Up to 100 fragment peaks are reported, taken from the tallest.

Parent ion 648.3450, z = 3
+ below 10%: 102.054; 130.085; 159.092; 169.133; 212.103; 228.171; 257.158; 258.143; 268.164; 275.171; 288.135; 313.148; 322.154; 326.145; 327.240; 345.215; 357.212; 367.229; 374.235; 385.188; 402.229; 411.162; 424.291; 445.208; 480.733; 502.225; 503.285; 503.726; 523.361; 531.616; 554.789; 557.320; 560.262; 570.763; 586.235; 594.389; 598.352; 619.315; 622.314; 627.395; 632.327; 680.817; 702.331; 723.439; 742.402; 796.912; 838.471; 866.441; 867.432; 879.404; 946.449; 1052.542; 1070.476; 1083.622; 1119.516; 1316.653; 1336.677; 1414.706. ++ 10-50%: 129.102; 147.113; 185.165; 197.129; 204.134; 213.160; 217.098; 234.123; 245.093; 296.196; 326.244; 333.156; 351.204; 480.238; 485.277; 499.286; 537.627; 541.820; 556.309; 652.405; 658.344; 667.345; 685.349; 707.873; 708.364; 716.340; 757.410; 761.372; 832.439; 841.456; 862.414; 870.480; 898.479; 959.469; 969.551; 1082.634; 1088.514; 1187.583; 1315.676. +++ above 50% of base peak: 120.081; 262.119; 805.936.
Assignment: FNAPVVKVEPTEEEVQK
Assignment confidence: almost certain, 99%
Mods: none
Chemical formula: C87H139N21O29
Precursor error: +4.3 ppm
Share of listed intensity explained: 58%
Cleavages seen: 15 of 16
Protein match: Translation initiation factor IF-2 (infB, F0RCH9)
Residues: 304-320
Protein's organism: Cellulophaga lytica
Neutral mass: 1942.013 Da
Fragment annotation: imm. E (102.05), imm. F (120.08), y1-H2O (129.10), y1-NH3 (130.09), y1 (147.11), int. PV-CO (169.13), int. PV (197.13), int. VK (228.17), a2 (234.12), b2-NH3 (245.09), y2-NH3 (258.14), b2 (262.12), int. APV (268.16), y2 (275.17), int. PVV (296.20), int. VVK (327.24), b3 (333.16), y3-NH3 (357.21), int. PVVK (424.29), y8^2 (480.24), y4-H2O (485.28), y4 (503.29), int. PVVKV (523.36), y14^3 (537.63), int. PTEEE (586.24), y5 (632.33), int. PVVKVE (652.41), y11^2 (658.34), y12^2 (707.87), y13^2 (757.41), y6 (761.37), y14^2 (805.94), y15^2 (841.46), y7 (862.41), y16^2 (898.48), y8 (959.47), y9 (1088.51), y10 (1187.58), y11 (1315.68)
Likely co-fragmented peptide: VLLVGADIRNPK/2 at m/z 647.90, with b2 (213.16), b3 (326.24), y5 (627.40), y8 (870.48), y9 (969.55), y10 (1082.63)

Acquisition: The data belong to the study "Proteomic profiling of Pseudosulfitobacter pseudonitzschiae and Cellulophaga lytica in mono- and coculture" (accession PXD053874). Organisms in this study: Cellulophaga lytica and Pseudosulfitobacter pseudonitzschiae. The sample: material: cells from agar colonies; medium: RMAR agar (1.2% agar). Digest: trypsin. Fragmentation was carried out by HCD, with Orbitrap Exploris 480 as the instrument.